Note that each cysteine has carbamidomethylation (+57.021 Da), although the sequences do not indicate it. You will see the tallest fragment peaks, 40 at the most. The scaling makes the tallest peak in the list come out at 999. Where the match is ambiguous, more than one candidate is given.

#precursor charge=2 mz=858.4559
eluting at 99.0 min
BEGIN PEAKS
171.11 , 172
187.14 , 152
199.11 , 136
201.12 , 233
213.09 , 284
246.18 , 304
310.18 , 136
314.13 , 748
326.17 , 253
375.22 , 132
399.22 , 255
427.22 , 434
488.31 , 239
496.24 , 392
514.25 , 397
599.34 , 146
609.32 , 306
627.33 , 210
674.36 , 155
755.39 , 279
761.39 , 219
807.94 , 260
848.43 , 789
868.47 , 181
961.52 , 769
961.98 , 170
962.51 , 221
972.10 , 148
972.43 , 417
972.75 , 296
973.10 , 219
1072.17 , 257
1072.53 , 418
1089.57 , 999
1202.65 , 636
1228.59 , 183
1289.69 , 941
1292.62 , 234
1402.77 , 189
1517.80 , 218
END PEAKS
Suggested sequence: TPDLSIQLSSADLEVK - secure, 99%
Calculated mass: 1714.8989 Da | Precursor error: -1.0 ppm | Matched intensity: 83% | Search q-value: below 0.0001 | Protein: Protein AHNAK2 isoform X2 (Ahnak2, A0A9J7FZR3) | Protein's organism: Cricetulus griseus | Precursor neutral mass: 1714.897 Da | Residues the ladder does not order: A11-D12, V15-K16
Identified fragments: 1089.57 (y10), 1289.69 (y12), 848.43 (y8), 961.52 (y9), 314.13 (b3), 1202.65 (y11), 427.22 (b4), 1072.53 (y10-17), 514.25 (b5), 496.24 (b5-18), 609.32 (b6-18), 246.18 (y2), 213.09 (int(PD)), 755.39 (b7), 807.94 (y15(2+)), 399.22 (a4), 326.17 (int(PDL)), 488.31 (y4), 201.12 (int(LS)), 761.39 (y7), 1517.80 (y14), 627.33 (b6), 1402.77 (y13), 1228.59 (b12), 868.47 (b8), 171.11 (a2), 674.36 (y6), 599.34 (a6), 199.11 (b2), 375.22 (y3)

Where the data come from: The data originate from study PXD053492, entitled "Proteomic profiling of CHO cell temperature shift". This one is from Cricetulus griseus. Sample details: strain: CHO-K1 (monoclonal antibody producing); material: cells; medium: SFM-II; treatment: temperature shift to 31 °C. The digest was prepared with trypsin. Fragmentation was carried out by HCD, with Orbitrap Eclipse as the instrument.